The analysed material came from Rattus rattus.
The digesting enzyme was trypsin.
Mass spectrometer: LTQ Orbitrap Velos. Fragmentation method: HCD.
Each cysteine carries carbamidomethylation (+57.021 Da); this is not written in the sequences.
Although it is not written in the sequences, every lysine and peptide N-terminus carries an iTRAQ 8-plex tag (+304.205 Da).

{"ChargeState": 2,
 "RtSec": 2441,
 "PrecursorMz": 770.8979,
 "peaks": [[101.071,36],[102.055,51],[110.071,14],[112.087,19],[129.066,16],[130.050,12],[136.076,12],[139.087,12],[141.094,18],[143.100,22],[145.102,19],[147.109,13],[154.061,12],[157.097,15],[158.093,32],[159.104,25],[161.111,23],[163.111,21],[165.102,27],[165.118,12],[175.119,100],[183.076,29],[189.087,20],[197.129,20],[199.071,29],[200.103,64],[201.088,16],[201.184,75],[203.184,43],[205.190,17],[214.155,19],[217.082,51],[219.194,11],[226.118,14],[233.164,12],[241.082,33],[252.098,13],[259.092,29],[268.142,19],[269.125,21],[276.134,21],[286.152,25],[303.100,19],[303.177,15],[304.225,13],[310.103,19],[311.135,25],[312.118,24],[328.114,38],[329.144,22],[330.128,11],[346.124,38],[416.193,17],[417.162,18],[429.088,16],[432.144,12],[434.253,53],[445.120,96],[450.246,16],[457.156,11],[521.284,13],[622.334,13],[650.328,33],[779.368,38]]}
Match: ESEEAQIFQR, probability 0.99
Modifications: only the fixed ones
Formula: C59[13C]7H105N18[15N]O23
Calculated monoisotopic mass: 1539.7836 Da
Bond coverage: 7 of 9
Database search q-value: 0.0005
From protein: Caspase recruitment domain family, member 6 (Card6, D3ZVT3)
Neutral mass: 1539.781 Da
Ions assigned: {"imm. Q": 101.071, "imm. E": 102.055, "imm. R-17": 112.087, "y_1-17": 158.093, "y_1": 175.119, "y_2-17": 286.152, "y_2": 303.177, "internal-EAQ-18": 311.135, "internal-EEA-18": 312.118, "internal-SEE-18": 328.114, "internal-EAQ": 329.144, "internal-EEA": 330.128, "internal-SEE": 346.124, "internal-SEEA": 417.162, "b_1": 434.253, "y_3": 450.246, "b_2": 521.284, "a_3": 622.334, "b_3": 650.328, "b_4": 779.368}